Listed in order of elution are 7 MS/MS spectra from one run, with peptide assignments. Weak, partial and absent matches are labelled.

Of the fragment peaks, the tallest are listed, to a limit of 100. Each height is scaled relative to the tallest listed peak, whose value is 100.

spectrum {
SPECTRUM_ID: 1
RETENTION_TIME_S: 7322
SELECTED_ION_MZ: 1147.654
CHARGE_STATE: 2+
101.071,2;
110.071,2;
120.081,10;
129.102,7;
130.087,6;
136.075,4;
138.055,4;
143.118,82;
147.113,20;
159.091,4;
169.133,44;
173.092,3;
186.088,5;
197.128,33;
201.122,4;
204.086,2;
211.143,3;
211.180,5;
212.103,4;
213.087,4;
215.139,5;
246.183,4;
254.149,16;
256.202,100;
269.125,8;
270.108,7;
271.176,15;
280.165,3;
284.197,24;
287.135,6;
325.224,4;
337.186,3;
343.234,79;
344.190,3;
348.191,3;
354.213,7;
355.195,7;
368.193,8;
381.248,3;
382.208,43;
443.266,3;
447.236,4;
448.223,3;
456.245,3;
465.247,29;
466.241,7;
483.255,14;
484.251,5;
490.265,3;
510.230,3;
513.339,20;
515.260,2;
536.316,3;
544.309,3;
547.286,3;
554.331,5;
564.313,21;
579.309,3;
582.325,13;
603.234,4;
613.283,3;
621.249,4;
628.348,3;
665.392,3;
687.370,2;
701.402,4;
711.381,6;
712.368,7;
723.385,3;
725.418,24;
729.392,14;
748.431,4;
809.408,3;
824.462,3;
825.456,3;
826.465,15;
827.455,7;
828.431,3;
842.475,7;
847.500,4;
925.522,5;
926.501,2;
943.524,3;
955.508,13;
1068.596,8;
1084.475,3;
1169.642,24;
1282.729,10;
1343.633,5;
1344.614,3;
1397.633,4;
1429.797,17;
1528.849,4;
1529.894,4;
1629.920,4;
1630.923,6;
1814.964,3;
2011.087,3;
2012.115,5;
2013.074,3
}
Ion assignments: immonium Q (101.071), immonium F (120.081), y1-H2O+ (129.102), y1-NH3+ (130.087), a1+ (143.118), y1+ (147.113), internal PV-CO (169.133), internal GQ (186.088), internal PV (197.128), internal TV (201.122), internal LP (211.143), internal PD (213.087), internal IT (215.139), y2+ (246.183), internal PVG (254.149), a2+ (256.202), internal GQT-H2O (269.125), internal PDG (270.108), b2+ (284.197), internal GQT (287.135), y3-H2O+ (325.224), y3+ (343.234), internal TVF (348.191), b3+ (381.248), internal PVGQ (382.208), internal PVGQT (483.255), y5+ (513.339), internal PDGIPV (579.309), internal PVGQTV (582.325), b6+ (665.392), y7+ (725.418), b7-H2O+ (748.431), y8+ (826.465), b8-H2O+ (847.500), y9+ (955.508), y10+ (1068.596), y11+ (1169.642), y12+ (1282.729), y13+ (1429.797), y14+ (1528.849), y15+ (1629.920), y15+ 13C (1630.923), y17+ (1814.964), y19+ (2011.087)
Ranked matches:
#1 (+57.02)-LLPVGQTVFITIETPDGIPVK [0.70]

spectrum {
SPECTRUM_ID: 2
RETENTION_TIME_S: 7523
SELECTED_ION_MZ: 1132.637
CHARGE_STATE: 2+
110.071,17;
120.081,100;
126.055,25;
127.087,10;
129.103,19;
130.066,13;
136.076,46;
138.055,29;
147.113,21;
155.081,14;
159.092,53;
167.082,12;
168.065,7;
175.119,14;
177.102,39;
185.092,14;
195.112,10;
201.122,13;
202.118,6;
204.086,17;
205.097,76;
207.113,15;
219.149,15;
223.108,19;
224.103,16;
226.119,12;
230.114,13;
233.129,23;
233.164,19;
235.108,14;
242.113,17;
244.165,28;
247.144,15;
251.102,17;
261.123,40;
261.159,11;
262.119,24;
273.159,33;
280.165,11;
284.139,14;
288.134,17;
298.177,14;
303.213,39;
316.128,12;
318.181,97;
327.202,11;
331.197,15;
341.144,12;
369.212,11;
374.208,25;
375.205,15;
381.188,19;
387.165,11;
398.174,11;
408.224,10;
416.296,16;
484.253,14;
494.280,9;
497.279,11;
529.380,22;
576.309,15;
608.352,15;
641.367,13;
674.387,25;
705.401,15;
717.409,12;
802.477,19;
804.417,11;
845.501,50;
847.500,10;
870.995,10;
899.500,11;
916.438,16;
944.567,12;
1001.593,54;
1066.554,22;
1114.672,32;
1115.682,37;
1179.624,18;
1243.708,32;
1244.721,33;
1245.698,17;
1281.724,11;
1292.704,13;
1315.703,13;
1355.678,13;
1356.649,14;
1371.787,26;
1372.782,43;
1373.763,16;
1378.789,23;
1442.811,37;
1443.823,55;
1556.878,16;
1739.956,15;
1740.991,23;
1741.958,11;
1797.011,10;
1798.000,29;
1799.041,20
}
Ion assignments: immonium F (120.081), y1-H2O+ (129.103), y1+ (147.113), a2+ (177.102), b2+ (205.097), internal GPS-H2O (224.103), internal GPS (242.113), internal PSL-H2O (280.165), internal PSL (298.177), y2+ (303.213), b3+ (318.181), internal LGVG (327.202), internal PSLA (369.212), internal FLF (408.224), y3+ (416.296), y4+ (529.380), y7+ (845.501), y8+ (944.567), y9+ (1001.593), y10+ (1114.672), y10+ 13C (1115.682), y11+ (1243.708), y11+ 13C (1244.721), y12+ (1371.787), y12+ 13C (1372.782), y13+ (1442.811), y13+ 13C (1443.823), y16+ (1739.956), y17+ (1797.011), y17+ 13C (1798.000)
Ranked matches:
#1 GFLFGPSLAQELGVGC(+57.02)VLIRK as its M+3 isotope [0.85]
#2 GFLFGPSLAQ(+0.98)ELGVGC(+57.02)VLIRK as its M+2 isotope [0.10]
The extra dalton could be deamidation or an isotope peak.
Source protein: Adenine phosphoribosyltransferase (Aprt, P08030)

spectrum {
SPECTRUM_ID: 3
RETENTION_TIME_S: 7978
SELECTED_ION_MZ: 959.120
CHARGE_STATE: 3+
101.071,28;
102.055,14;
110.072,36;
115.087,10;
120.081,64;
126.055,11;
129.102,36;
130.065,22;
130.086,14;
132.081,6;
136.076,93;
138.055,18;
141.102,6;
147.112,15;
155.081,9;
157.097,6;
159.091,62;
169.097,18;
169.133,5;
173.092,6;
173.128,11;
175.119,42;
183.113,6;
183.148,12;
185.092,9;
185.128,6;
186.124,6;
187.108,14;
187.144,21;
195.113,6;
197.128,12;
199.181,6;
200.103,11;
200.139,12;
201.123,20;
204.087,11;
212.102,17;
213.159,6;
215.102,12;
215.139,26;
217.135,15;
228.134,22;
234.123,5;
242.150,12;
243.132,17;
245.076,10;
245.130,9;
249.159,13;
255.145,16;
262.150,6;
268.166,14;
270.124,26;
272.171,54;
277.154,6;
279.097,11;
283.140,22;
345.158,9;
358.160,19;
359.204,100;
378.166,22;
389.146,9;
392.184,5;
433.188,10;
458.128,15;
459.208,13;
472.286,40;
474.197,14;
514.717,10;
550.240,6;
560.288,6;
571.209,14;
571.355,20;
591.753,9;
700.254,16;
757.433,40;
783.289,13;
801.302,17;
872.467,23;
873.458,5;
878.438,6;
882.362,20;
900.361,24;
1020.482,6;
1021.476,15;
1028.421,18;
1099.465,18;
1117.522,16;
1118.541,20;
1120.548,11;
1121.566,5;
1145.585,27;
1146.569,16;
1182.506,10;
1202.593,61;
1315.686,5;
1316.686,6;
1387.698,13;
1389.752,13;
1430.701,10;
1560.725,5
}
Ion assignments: immonium Q (101.071), immonium E (102.055), immonium H (110.072), internal AT-H2O (155.081), internal SP-CO (157.097), immonium W (159.091), internal AT (173.092), internal TV-CO (173.128), y1+ (175.119), internal TV-H2O (183.113), internal SP (185.092), internal TL-CO (187.144), internal TL-H2O (197.128), internal QA (200.103), internal TV (201.123), internal VL (213.159), internal TL (215.139), y4-NH3++ (228.134), internal LE (243.132), internal ED (245.076), y2-NH3+ (255.145), y2+ (272.171), internal LED (358.160), y3+ (359.204), internal WSD (389.146), b3+ (458.128), internal TLED (459.208), y4+ (472.286), b8++ (514.717), b9++ (550.240), b4+ (571.209), y5+ (571.355), b10-H2O++ (591.753), b5+ (700.254), y6+ (757.433), b6-H2O+ (783.289), b6+ (801.302), y7+ (872.467), y15-H2O++ (878.438), b7-H2O+ (882.362), b7+ (900.361), b8+ (1028.421), b9+ (1099.465), y9+ (1145.585), b10-H2O+ (1182.506), y10+ (1202.593), y11+ (1315.686), y11+ 13C (1316.686), y12+ (1430.701)
Ranked matches:
#1 C(+57.02)C(+57.02)HLETVQATLEDLGWSDWVLSPR as its M+3 isotope [0.99]
Source protein: Growth/differentiation factor 15 (Gdf15, Q9Z0J7)

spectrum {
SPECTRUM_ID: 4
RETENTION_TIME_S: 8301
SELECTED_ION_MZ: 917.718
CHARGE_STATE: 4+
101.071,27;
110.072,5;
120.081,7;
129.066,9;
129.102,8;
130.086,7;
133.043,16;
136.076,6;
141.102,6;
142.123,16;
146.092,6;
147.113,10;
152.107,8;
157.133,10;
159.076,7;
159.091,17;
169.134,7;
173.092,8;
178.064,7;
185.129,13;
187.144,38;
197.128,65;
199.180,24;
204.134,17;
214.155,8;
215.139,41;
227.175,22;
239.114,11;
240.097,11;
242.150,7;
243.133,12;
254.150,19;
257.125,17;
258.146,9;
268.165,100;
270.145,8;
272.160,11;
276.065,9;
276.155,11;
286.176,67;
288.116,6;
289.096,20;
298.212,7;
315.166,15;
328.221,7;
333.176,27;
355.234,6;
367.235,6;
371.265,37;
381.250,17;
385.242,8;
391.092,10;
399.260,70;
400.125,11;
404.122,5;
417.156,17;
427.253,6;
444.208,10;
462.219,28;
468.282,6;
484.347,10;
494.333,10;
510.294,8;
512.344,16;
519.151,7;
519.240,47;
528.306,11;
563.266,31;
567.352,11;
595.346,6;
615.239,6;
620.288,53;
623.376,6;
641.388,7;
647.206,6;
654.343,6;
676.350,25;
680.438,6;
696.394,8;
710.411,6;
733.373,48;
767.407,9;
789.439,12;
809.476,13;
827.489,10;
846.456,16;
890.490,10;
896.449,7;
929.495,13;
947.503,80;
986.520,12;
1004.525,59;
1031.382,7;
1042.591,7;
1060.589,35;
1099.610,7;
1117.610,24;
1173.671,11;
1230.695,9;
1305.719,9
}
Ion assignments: immonium Q (101.071), immonium H (110.072), y1-H2O+ (129.102), y1-NH3+ (130.086), immonium C(cam) (133.043), y1+ (147.113), internal AL-CO (157.133), internal GT (159.076), immonium W (159.091), internal TA (173.092), internal AL (185.129), a2+ (187.144), b2-H2O+ (197.128), internal LI-CO (199.180), internal QL-CO (214.155), b2+ (215.139), internal LI (227.175), internal TH (239.114), internal QL (242.150), internal IE (243.133), internal LGT-H2O (254.150), internal QQ (257.125), b3-H2O+ (268.165), internal LGT (272.160), internal DC(+57.02) (276.065), b3+ (286.176), internal TGE (288.116), internal C(+57.02)Q (289.096), internal ALI (298.212), y2-H2O+ (315.166), internal TLL (328.221), y2+ (333.176), internal QLL (355.234), a4+ (371.265), b4-H2O+ (381.250), internal LLGT (385.242), internal DDC(+57.02) (391.092), b4+ (399.260), internal DC(+57.02)Q (404.122), internal C(+57.02)QQ (417.156), internal ALIE (427.253), y3-H2O+ (444.208), y3+ (462.219), a5+ (484.347), b5-H2O+ (494.333), b5+ (512.344), internal DDC(+57.02)Q (519.151), y4+ (519.240), internal PTWDD (615.239), y5+ (620.288), b6-H2O+ (623.376), b6+ (641.388), b7-H2O+ (710.411), y6+ (733.373), b8-H2O+ (809.476), b8+ (827.489), y7+ (846.456), y8-H2O+ (929.495), y8+ (947.503), y9-H2O+ (986.520), y9+ (1004.525), y10+ (1117.610), y11+ (1230.695)
Ranked matches:
#1 LTALIESVLTTHQPTWDDC(+57.02)QQLLGTLLTGEE(+57.02)K [0.65]
#2 LTALIESVLTTHQPTWDDC(+57.02)QQLLGTLLTGE(+57.02)EK [0.05]
The peaks do not settle the modification site.

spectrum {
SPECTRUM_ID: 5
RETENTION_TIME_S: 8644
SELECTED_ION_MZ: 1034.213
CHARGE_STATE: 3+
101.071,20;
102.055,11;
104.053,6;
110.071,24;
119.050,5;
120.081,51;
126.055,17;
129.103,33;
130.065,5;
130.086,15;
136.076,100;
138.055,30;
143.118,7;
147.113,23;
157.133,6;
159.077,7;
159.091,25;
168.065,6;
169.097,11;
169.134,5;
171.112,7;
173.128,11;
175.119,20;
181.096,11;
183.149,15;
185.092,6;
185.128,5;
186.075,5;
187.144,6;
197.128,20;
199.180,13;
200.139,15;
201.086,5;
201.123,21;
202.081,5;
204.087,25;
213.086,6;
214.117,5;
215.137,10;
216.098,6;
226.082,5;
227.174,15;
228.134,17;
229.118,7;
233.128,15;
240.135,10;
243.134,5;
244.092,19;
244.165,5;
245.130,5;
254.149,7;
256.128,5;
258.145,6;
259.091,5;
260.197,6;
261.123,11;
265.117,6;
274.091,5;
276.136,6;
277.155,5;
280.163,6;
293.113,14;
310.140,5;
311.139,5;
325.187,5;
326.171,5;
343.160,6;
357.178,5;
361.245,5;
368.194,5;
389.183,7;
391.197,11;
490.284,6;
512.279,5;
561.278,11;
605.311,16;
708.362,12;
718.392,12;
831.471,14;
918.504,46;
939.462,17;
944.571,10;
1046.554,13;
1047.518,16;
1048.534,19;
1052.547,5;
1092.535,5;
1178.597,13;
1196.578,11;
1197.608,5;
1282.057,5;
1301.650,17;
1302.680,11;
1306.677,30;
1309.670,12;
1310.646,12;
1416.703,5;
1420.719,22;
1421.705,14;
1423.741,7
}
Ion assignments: immonium Q (101.071), immonium E (102.055), immonium Y (136.076), y1+ (175.119), internal IGS-H2O (240.135), internal IGS (258.145), y10++ (605.311), y6+ (708.362), y8+ (918.504), b7+ (939.462), y9+ (1046.554), b8+ (1052.547), b9-NH3+ (1092.535), b10-H2O+ (1178.597), b10+ (1196.578), y11+ (1306.677), b11+ (1309.670), y12+ (1420.719)
Ranked matches:
#1 RNQIYTYIGSIIASVNPYQPIAGLYER as its M+1 isotope [0.85]
Source protein: Unconventional myosin-X (Myo10, F8VQB6)

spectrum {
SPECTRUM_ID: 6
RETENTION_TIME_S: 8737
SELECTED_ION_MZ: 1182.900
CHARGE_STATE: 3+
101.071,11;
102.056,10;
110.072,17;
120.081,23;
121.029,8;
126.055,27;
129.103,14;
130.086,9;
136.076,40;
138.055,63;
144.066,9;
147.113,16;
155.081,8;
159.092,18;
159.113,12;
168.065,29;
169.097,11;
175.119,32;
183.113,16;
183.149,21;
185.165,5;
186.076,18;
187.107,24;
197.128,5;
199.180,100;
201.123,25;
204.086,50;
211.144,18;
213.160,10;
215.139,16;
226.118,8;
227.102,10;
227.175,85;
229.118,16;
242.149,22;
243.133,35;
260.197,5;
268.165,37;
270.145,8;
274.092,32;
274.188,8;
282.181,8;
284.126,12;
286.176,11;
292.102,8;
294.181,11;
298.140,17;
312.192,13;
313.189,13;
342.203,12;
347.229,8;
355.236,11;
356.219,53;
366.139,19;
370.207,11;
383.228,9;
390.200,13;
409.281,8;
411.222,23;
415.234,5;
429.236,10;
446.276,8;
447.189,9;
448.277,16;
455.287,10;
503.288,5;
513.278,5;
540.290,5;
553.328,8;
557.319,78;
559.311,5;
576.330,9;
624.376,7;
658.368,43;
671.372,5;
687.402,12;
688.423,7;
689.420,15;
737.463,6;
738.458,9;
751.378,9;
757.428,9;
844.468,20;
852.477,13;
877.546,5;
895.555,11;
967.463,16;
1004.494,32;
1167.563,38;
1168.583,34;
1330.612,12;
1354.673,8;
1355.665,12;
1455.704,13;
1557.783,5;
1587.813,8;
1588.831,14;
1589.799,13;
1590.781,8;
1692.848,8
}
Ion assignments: immonium Q (101.071), immonium E (102.056), immonium H (110.072), immonium F (120.081), immonium Y (136.076), immonium W (159.092), a2+ (159.113), b2-H2O+ (169.097), y1+ (175.119), b2+ (187.107), b3-H2O+ (268.165), y2+ (274.188), b3+ (286.176), internal VLE (342.203), internal LLQ (355.236), internal LEF (390.200), internal SVLE (429.236), internal LEFL (503.288), y4-NH3+ (540.290), y4+ (557.319), y5+ (658.368), y6+ (757.428), y7+ (844.468), y8+ (1004.494), y9+ (1167.563)
Ranked matches:
#1 VSVLEFLLQVHGSEDQDFGNYYC(+57.02)SVTPWVR as its M+2 isotope [0.85]
Source protein: Prostaglandin F2 receptor negative regulator (Ptgfrn, Q9WV91)

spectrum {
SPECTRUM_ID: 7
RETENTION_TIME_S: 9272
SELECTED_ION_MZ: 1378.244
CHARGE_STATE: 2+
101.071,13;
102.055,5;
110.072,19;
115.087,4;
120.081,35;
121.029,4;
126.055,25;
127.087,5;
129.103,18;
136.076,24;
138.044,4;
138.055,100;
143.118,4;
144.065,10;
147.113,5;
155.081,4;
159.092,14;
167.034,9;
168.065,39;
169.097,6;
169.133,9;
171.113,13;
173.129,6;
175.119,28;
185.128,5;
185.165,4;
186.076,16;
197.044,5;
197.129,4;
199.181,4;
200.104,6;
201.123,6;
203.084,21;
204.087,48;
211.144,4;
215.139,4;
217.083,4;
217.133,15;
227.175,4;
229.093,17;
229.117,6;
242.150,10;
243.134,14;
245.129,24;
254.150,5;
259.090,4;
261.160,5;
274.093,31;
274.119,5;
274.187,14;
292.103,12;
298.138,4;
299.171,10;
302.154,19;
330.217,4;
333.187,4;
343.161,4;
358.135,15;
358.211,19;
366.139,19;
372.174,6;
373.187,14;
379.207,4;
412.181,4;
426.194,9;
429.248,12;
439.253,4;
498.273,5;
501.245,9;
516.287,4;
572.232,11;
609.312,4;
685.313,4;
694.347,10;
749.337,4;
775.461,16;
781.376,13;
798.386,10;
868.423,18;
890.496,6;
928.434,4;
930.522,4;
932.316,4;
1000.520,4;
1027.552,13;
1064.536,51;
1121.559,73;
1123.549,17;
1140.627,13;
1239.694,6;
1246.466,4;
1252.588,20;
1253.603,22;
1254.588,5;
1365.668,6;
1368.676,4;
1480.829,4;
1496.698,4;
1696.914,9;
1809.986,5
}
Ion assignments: immonium Q (101.071), immonium E (102.055), immonium H (110.072), immonium F (120.081), y1+ (175.119), b2+ (229.093), y2-NH3+ (245.129), internal NEV (343.161), b3+ (358.135), y3-NH3+ (358.211), b5+ (572.232), b6+ (685.313), y7+ (775.461), b7-NH3+ (781.376), b7+ (798.386), y8+ (890.496), b8-NH3+ (928.434), y9+ (1027.552), y10+ (1140.627), y11+ (1239.694), y13+ (1480.829), y15+ (1696.914), y16+ (1809.986)
Ranked matches:
#1 NNEVDLLFLSELQVLHDISSLLSR as its M+1 isotope [0.99]

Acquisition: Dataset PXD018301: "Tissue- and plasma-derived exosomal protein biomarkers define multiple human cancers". Species in the dataset: Homo sapiens and Mus musculus. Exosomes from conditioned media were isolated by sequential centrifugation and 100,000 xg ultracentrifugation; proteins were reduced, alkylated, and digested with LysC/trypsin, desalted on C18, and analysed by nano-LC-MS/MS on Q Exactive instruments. Sample conditions: strain: Pan02 (pancreatic cancer cell line); material: exosomes from cell culture supernatant; extract: sequential ultracentrifugation, tryptic digest. Proteins were proteolysed with trypsin. The technique used to fragment the peptides was HCD.